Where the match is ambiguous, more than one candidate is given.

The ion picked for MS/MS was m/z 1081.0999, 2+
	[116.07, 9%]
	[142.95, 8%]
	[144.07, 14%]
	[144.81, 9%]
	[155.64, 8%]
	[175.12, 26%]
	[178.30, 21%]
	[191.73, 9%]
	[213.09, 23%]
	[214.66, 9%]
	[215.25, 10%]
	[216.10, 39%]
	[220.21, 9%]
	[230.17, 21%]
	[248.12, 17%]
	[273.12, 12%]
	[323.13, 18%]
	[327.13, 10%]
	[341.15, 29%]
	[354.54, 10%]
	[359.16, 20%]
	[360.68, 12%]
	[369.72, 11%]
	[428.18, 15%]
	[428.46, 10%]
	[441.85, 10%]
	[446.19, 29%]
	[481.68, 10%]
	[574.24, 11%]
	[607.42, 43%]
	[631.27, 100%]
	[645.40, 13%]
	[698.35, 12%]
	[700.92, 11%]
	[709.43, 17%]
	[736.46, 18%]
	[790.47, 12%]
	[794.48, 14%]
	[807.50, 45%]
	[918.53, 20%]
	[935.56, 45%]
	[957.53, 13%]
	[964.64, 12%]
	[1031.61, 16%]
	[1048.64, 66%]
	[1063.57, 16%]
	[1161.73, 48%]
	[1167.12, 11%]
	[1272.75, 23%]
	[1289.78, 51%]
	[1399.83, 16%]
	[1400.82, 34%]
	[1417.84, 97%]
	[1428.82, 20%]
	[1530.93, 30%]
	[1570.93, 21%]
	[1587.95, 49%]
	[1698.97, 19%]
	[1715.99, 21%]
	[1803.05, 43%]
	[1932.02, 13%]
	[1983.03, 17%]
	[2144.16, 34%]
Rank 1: [Acetyl]-TSQSQGIQQLLQAEK[TMTpro]R
P(correct): 99%
Also possible: n/a
Modifications: acetylation on the N-terminus and a TMTpro tag on K15
Chemical formula: C85[13C]7H158N26[15N]2O31
Error: +1.3 ppm
Bonds covered: 14 of 15
Protein: V-type proton ATPase subunit G 3 (Atp6v1g3, Q8BMC1)
Neutral mass: 2160.185 Da
Residues the ladder does not order: S2-Q3
Fragment assignments: [(175.12, "y1"), (607.42, "y2"), (736.46, "y3"), (807.50, "y4"), (935.56, "y5"), (1048.64, "y6"), (1161.73, "y7"), (1289.78, "y8"), (645.40, "y8++"), (1417.84, "y9"), (709.43, "y9++"), (1530.93, "y10"), (1587.95, "y11"), (794.48, "y11++"), (1715.99, "y12"), (1803.05, "y13"), (144.07, "b1"), (359.16, "b3"), (446.19, "b4"), (631.27, "b6"), (790.47, "y4-NH3"), (918.53, "y5-NH3"), (1031.61, "y6-NH3"), (1272.75, "y8-NH3"), (1399.83, "y9-H2O"), (1400.82, "y9-NH3"), (1570.93, "y11-NH3"), (1698.97, "y12-NH3"), (957.53, "y14-NH3++"), (213.09, "b2-H2O"), (341.15, "b3-H2O"), (428.18, "b4-H2O"), (116.07, "a1"), (216.10, "internal SQ"), (273.12, "internal SQG")]

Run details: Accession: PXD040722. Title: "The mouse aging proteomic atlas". Source species: Mus musculus. Digestion enzyme: trypsin. The spectra were recorded on Orbitrap Fusion Lumos.